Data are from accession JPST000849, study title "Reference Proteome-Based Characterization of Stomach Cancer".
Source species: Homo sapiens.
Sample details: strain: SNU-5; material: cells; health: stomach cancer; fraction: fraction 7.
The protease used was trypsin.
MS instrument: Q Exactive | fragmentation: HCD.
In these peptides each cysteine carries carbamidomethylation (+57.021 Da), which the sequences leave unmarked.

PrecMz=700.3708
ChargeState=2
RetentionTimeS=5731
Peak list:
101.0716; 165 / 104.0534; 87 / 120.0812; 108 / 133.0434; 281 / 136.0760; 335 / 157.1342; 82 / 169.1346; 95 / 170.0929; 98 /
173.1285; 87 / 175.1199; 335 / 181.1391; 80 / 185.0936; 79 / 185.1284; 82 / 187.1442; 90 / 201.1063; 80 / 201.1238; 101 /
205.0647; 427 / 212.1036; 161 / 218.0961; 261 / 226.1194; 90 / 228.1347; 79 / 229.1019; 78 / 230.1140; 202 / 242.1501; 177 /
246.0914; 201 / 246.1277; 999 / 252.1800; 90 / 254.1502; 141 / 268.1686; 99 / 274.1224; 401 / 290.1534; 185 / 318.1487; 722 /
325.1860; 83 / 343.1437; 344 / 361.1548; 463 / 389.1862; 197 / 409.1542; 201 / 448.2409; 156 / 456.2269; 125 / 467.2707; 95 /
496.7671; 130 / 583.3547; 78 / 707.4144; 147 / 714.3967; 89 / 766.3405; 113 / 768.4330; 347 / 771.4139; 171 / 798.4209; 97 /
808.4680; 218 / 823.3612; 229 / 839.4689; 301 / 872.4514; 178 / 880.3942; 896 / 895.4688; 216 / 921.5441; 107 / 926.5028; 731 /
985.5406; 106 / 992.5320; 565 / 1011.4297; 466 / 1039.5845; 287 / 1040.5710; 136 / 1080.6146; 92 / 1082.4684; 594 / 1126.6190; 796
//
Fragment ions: Imm-Q at 101.0716; a1 at 133.0434; y1 at 181.1391; a2 at 246.1277; y2 at 268.1686; b2 at 274.1224; b3-H2O at 343.1437; b3 at 361.1548; b4-H2O at 456.2269; y5 at 583.3547; y7 at 768.4330; y8 at 839.4689; y9 at 926.5028; y10 at 1039.5845; y11 at 1126.6190
Best match: CLSLSAGQTTLSR[+6.0201] - confident
Mods: a heavy SILAC label on R13; Molecular formula: C50[13C]6H100N18O21S; Explained intensity: 36%; From protein: Mini-chromosome maintenance complex-binding protein (MCMBP, Q9BTE3); Observed mass: 1398.727 Da; Residues the ladder does not order: C1-L2, G7-Q8, T9-L11